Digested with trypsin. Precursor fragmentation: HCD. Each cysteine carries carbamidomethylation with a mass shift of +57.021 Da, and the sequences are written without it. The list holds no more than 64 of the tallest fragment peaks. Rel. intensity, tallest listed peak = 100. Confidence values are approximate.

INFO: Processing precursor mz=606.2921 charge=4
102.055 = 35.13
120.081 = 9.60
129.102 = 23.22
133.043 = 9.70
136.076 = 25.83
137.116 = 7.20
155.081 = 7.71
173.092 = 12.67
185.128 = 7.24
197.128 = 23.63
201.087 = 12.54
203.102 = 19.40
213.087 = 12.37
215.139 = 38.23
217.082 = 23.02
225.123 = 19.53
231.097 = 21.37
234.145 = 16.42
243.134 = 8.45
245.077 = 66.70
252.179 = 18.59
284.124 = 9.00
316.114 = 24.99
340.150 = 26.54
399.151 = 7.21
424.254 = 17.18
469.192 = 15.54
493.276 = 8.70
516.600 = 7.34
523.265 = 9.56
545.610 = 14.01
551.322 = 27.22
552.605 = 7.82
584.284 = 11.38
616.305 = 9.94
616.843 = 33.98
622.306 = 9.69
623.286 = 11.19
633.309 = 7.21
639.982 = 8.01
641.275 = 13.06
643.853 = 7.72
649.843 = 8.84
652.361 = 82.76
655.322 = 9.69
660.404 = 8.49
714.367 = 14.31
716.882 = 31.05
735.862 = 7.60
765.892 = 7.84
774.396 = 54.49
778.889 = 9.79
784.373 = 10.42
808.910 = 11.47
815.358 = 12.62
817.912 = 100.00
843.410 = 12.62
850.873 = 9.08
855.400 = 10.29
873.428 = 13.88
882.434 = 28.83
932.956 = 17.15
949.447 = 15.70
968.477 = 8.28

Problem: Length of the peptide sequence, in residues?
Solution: 22 residues long.

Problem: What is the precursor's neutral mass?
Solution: 2421.139 Da. Working: subtract the proton mass 1.00728 from the m/z, then multiply by 4.

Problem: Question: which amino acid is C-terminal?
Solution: Lysine, i.e. K.

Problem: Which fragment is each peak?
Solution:
234.145,y2 +SK
660.404,y6
551.322,y10++
616.843,y11++ +M
652.361,y12++ +A
716.882,y13++ +E
774.396,y14++ +N(deam)
516.600,y14+++
817.912,y15++ +S
545.610,y15+++
882.434,y16++ +E
932.956,y17++ +T
622.306,y17+++
968.477,y18++ +A
243.134,b2 +EL
129.102,y1-H2O
643.853,y12-NH3++
808.910,y15-H2O++
873.428,y16-H2O++
225.123,b2-H2O
340.150,b3-H2O
469.192,b4-H2O
641.275,b6-H2O
102.055,a1
215.139,a2
155.081,int AT-H2O
173.092,int AT
185.128,int AL
201.087,int EA
203.102,int TE-CO
213.087,int TE-H2O
217.082,int ES
231.097,int TE
245.077,int DE
316.114,int DEA

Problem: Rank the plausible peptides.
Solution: ELDEATESN(deam)EAMGREVNALKSK
Est. probability: 99%

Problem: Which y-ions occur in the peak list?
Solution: y2, y6, y10, y11, y12, y13, y14, y15, y16, y17 and y18.

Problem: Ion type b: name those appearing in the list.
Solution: b2.